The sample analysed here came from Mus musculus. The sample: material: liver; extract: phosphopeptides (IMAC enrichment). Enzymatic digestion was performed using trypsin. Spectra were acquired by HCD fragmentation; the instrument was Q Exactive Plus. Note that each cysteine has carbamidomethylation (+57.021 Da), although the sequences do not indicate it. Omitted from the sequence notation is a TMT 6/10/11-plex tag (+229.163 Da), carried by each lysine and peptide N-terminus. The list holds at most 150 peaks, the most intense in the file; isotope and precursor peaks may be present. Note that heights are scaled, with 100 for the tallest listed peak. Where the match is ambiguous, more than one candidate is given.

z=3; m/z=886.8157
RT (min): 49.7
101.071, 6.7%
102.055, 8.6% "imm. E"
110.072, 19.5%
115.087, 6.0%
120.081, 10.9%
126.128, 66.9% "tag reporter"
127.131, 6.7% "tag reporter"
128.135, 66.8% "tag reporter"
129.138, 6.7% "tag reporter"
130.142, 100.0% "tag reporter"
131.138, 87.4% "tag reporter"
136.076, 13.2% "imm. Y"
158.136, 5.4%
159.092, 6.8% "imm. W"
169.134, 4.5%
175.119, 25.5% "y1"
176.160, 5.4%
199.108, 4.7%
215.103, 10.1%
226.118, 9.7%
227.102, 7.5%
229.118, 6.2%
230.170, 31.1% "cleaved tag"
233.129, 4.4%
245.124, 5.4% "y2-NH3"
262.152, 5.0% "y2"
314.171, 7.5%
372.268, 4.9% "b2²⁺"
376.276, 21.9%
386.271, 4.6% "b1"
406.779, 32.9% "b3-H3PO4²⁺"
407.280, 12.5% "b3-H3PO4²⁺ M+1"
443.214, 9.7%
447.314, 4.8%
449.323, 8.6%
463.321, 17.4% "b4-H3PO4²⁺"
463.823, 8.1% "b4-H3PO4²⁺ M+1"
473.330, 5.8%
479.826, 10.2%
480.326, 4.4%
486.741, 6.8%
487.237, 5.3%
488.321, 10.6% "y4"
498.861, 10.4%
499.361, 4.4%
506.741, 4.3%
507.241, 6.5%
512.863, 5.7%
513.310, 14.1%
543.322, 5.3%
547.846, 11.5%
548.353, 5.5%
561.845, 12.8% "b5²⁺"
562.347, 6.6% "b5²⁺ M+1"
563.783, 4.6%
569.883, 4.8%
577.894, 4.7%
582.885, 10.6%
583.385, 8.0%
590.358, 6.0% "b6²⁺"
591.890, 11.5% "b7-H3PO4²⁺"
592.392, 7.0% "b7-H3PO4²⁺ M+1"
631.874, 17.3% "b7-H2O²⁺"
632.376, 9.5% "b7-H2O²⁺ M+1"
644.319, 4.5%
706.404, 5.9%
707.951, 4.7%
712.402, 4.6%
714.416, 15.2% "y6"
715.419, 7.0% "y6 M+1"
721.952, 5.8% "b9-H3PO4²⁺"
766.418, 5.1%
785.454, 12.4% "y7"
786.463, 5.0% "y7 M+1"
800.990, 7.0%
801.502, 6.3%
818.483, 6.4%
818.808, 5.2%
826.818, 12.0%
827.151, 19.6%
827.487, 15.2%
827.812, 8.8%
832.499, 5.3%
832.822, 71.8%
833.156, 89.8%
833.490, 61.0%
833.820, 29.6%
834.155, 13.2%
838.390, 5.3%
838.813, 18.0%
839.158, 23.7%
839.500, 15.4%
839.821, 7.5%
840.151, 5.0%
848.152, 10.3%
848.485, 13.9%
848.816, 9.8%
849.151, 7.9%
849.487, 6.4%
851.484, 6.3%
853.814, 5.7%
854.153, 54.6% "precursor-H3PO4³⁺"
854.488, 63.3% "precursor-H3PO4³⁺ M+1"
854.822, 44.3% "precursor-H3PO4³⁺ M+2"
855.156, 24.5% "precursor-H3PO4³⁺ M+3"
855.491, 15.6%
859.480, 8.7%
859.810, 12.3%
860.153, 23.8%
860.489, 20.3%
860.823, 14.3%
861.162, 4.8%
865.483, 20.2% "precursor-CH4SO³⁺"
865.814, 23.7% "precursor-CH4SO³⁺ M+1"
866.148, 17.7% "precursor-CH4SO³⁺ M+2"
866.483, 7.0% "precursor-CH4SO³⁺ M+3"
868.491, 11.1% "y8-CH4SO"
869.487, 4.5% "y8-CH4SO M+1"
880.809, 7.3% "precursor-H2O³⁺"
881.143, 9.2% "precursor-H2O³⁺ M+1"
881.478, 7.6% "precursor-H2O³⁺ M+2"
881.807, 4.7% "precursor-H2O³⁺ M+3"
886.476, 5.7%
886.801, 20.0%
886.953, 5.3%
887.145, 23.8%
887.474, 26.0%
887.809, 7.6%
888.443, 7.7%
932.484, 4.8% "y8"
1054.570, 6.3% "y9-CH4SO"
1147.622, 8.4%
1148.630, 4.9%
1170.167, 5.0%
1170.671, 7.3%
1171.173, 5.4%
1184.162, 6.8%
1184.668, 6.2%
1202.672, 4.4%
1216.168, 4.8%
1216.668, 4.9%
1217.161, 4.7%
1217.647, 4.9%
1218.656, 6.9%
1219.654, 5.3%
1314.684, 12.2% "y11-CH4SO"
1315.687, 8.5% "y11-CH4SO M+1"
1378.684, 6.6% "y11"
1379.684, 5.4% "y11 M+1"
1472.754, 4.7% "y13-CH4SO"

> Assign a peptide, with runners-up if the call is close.
RKS[Phospho]LVGTPYWM[Oxidation]APELISR (confident, 99%)

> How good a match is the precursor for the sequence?
From the calculated m/z, 886.8130, an error of +3.1 ppm follows.

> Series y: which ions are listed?
y1, y2, y4, y6, y7, y8 and y11.

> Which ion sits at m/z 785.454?
The signal at m/z 785.454 is annotated y7: the last 7 residues (APELISR), charge 1+.